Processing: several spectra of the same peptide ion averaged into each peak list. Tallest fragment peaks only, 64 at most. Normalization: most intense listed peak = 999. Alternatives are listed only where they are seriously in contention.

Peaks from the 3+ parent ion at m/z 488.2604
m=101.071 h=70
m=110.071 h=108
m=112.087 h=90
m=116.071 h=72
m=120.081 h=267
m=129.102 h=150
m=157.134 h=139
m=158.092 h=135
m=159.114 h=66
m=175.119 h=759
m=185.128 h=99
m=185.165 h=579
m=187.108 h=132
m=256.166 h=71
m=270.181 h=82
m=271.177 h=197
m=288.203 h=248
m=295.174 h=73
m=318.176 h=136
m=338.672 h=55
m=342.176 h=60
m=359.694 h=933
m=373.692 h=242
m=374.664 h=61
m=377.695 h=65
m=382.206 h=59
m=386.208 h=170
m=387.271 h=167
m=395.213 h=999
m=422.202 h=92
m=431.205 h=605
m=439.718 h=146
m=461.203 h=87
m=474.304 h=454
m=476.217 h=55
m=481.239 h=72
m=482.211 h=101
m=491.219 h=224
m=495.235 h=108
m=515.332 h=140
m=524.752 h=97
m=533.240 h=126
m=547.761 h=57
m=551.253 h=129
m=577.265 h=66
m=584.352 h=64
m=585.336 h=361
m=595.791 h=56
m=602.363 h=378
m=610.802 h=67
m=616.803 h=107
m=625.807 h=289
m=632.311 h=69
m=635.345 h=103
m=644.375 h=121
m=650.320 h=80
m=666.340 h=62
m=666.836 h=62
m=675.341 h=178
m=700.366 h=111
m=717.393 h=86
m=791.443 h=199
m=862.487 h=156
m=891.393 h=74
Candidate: LVGVIPEDQSVLR and a potassium ion in place of a proton (+37.956 Da), position not fixed by the fragments (0.99)
From protein: Septum site-determining protein MinD (minD, P0AEZ3); Protein's organism: Escherichia coli
Fragment assignments: 175.12 y(1); 288.20 y(2); 387.27 y(3); 474.30 y(4); 602.36 y(5); 717.39 y(6); 491.22 y(8)²⁺; 547.76 y(9)²⁺; 625.81 y(11)²⁺; 675.34 y(12)²⁺; 270.18 b(3); 158.09 y(1)-NH3; 271.18 y(2)-NH3; 584.35 y(5)-H2O; 585.34 y(5)-NH3; 700.37 y(6)-NH3; 482.21 y(8)-H2O²⁺; 616.80 y(11)-H2O²⁺; 666.34 y(12)-H2O²⁺; 666.84 y(12)-NH3²⁺; 185.17 a(2); 159.11 internal SV-CO; 187.11 internal SV; 256.17 internal VGV; 101.07 imm Q; 112.09 imm R-NH3

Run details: Taxon: Escherichia coli. Which fragmentation method? HCD.